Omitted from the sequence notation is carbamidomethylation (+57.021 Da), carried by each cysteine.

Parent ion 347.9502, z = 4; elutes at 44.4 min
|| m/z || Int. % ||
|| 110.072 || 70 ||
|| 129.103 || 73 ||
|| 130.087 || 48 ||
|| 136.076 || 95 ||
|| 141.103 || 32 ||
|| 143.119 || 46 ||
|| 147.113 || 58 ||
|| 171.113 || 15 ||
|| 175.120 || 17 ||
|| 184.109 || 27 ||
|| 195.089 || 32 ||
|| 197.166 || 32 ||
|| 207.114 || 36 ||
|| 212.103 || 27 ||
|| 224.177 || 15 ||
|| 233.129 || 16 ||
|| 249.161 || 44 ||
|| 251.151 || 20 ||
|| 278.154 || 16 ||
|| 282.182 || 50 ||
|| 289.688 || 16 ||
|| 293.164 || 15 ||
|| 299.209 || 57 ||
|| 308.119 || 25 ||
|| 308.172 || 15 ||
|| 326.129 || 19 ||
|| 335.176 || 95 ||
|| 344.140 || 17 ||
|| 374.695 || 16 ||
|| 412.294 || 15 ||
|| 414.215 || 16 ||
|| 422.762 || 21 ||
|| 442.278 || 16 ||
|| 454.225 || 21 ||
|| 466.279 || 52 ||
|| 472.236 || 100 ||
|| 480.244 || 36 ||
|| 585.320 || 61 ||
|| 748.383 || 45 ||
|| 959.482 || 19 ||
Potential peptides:
1) KLGLGTAYIHGMK [99%]
Modified residues: none
Chemical formula: C63H105N17O16S
Precursor mass error: +5.1 ppm
Bond coverage: 8 of 12
Protein: Dolichol-phosphate mannosyltransferase subunit 1 (DPM1, O60762)
Protein's organism: Homo sapiens
Observed mass: 1387.772 Da
Fragment matches:
110.072 immonium H
129.103 y1-H2O
130.087 y1-NH3
136.076 immonium Y
141.103 b3-H2O++
143.119 internal LG-CO
147.113 y1
171.113 internal LG
195.089 internal HG
224.177 b2-H2O
251.151 internal IH
278.154 y2
282.182 b3-NH3
293.164 y5++
299.209 b3
308.172 internal IHG
326.129 internal HGM
335.176 y3
374.695 y6++
412.294 b4
414.215 internal YIH
454.225 y4-H2O
472.236 y4
480.244 y9-H2O++
585.320 y5
748.383 y6
959.482 y9-H2O

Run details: This sample is of Homo sapiens origin. Proteins were digested with trypsin. Precursors were fragmented using HCD.